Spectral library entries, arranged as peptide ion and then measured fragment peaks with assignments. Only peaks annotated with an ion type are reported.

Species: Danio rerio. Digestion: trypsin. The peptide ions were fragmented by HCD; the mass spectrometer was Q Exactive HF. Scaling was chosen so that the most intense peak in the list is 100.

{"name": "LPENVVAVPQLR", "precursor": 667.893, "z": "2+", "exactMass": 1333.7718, "mz_values": [175.1201, 211.1440, 440.2151, 454.2313, 513.3146, 611.3495, 683.4120, 782.4844, 881.5528, 995.6007, 1221.7131], "intensity_values": [14, 14, 18, 19, 48, 21, 51, 100, 27, 23, 18], "ion": ["y1", "b2", "PENV internal", "b4", "y4", "y11++", "y6", "y7", "y8", "y9", "y11"]}
Confidence in the match: 99%

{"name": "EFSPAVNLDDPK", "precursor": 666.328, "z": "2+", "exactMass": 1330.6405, "mz_values": [244.1663, 249.1239, 259.1078, 277.1176, 359.1949, 484.7566, 701.3472, 800.4110, 968.5161, 1055.5427], "intensity_values": [100, 43, 22, 21, 19, 47, 44, 39, 45, 33], "ion": ["y2", "a2", "b2-H2O", "b2", "y3", "y9++", "y6", "y7", "y9", "y10"]}
Confidence in the match: 99%